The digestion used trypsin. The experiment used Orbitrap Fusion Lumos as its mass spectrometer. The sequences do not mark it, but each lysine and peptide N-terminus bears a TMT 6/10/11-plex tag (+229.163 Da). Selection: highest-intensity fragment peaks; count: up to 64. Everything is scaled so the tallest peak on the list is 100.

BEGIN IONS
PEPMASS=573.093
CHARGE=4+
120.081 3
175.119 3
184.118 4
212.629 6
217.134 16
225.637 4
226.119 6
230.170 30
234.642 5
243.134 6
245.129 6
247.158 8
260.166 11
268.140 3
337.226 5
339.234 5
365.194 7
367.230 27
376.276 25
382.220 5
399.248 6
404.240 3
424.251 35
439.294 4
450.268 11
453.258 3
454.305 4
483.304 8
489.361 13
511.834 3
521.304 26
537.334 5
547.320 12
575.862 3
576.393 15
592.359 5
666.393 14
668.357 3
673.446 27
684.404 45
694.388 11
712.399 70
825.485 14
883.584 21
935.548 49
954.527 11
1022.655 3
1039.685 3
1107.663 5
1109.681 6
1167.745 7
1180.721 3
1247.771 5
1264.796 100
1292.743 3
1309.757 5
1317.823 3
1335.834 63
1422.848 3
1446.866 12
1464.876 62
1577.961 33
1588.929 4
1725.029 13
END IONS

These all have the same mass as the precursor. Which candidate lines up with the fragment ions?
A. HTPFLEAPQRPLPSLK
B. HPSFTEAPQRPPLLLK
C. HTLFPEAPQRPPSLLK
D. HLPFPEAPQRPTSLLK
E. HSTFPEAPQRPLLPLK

Answer: A (HTPFLEAPQRPLPSLK).

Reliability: 99%
Peak labels: 120.081 is imm. F, 184.118 is b1(2+), 217.134 is int(PF-CO), 225.637 is b2-H2O(2+), 226.119 is int(PQ), 230.170 is whole tag, 234.642 is b2(2+), 243.134 is int(LE), 245.129 is int(PF), 337.226 is y4(2+), 339.234 is a1, 367.230 is b1, 376.276 is y1, 382.220 is int(PQR), 404.240 is b5-H2O(2+), 450.268 is b2-H2O, 453.258 is int(APQR), 489.361 is y2, 511.834 is y7-NH3(2+), 537.334 is a3, 547.320 is b3-H2O, 575.862 is y8-NH3(2+), 576.393 is y3, 592.359 is int(PQRPL), 673.446 is y4, 684.404 is a4, 694.388 is b4-H2O, 712.399 is b4, 825.485 is b5, 883.584 is y6, 954.527 is b6, 1022.655 is y7-NH3, 1039.685 is y7, 1167.745 is y8, 1247.771 is y9-NH3, 1264.796 is y9, 1317.823 is y10-H2O, 1335.834 is y10, 1446.866 is y11-H2O, 1464.876 is y11, 1577.961 is y12, 1725.029 is y13